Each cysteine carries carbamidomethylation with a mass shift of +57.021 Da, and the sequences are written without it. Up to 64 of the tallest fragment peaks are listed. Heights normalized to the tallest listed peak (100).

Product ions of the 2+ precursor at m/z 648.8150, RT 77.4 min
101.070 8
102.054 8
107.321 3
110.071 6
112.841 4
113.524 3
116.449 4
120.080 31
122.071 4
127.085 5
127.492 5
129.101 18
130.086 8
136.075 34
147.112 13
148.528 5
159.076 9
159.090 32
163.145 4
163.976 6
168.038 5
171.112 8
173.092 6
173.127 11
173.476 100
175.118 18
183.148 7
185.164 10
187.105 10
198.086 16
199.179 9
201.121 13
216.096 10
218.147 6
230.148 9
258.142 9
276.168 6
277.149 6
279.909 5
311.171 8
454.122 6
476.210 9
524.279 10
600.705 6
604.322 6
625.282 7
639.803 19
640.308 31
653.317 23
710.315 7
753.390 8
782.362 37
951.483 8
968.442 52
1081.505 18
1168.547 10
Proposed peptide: QSIWEEFTTR [very high]
Monoisotopic mass: 1295.6146 Da | Cleavages seen: 8 of 9 | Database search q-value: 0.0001 | Neutral mass: 1295.615 Da
Peak assignments: 968.442: y7 | 782.362: y6 | 159.090: Imm-W | 120.080: Imm-F | 653.317: y5 | 639.803: precursor-H2O^2 | 175.118: y1 | 198.086: b2-H2O | 201.121: internal-SI | 173.127: internal-SI-CO | 1168.547: y9 | 216.096: b2 | 524.279: y4 | 476.210: y7-NH3^2 | 102.054: Imm-E | 311.171: b3-H2O | 101.070: a1 | 276.168: y2

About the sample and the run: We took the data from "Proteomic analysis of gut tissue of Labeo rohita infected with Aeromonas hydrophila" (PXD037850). Species sampled: Labeo rohita. Recorded for this sample: material: intestine tissue; treatment: vehicle (PBS injection); time: 48 hours post infection. Protease for the digest: trypsin. Setup: Orbitrap Fusion, HCD.